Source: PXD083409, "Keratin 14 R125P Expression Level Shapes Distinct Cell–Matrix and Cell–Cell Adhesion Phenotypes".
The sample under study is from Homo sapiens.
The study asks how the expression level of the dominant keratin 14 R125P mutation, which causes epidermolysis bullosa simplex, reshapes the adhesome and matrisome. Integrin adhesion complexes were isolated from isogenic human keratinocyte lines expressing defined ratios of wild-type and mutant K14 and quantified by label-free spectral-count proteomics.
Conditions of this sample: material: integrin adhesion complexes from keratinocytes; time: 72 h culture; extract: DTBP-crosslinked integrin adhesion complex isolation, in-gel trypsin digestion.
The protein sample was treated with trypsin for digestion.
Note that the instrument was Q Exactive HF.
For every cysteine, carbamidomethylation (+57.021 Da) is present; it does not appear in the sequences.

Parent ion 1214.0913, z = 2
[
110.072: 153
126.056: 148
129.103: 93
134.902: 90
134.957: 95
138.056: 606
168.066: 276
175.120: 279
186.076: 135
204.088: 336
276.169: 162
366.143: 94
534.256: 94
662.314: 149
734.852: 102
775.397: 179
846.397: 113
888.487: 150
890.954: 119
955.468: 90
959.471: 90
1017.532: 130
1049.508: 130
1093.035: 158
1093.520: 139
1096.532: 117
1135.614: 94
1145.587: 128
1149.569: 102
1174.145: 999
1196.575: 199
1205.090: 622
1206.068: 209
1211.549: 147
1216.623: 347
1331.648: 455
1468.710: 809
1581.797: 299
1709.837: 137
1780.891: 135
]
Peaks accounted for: [(175.120, "y1"), (276.169, "y2"), (534.256, "y4"), (662.314, "y5"), (775.397, "y6"), (888.487, "y7"), (1017.532, "y8"), (1145.587, "y9"), (1216.623, "y10"), (1331.648, "y11"), (1468.710, "y12"), (734.852, "y12++"), (1581.797, "y13"), (1709.837, "y14"), (1780.891, "y15"), (890.954, "y15++"), (955.468, "y16++"), (1049.508, "y18++"), (1093.035, "y19++"), (1149.569, "y20++"), (846.397, "b8"), (959.471, "b9"), (1096.532, "b10"), (1211.549, "b11"), (1205.090, "p-H2O++"), (110.072, "imm(H)")]
Best hit: ELSSTEAQLHDAQELLQEETR, almost certain
Modifications: none
Elemental formula: C100H163N29O41
Bonds covered: 18 of 20
Species: Homo sapiens
Precursor neutral mass: 2426.168 Da
Order not fixed by the main ion series: S4-T5